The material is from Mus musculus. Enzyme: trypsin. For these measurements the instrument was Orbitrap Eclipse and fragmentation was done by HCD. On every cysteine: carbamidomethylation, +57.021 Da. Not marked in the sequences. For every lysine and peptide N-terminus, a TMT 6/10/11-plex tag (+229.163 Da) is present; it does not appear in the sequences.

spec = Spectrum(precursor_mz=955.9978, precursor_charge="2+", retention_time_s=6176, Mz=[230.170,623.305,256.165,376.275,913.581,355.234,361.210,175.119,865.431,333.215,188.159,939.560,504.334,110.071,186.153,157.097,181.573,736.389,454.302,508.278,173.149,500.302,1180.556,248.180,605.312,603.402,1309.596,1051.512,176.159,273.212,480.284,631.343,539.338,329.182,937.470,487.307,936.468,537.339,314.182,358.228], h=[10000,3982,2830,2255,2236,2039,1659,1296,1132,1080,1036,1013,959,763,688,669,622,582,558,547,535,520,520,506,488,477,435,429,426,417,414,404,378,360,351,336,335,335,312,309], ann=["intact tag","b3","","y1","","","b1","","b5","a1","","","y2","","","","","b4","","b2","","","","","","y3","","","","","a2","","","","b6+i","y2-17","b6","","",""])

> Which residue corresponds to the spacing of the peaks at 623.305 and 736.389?
With a residue mass of 113.084, leucine or isoleucine (L/I) matches the gap of 113.084.

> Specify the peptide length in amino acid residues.
12 residues.

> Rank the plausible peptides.
MFDLEANEEVQK (prob. 99%)

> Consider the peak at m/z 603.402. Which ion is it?
Ion y3 is the peak at m/z 603.402: the last 3 residues (VQK), charge 1+.

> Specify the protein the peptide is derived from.
A-type potassium channel modulatory protein DPP6 (Dpp6, Q9Z218), residues 512 to 523.

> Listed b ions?
b1, b2, b3, b4, b5 and b6.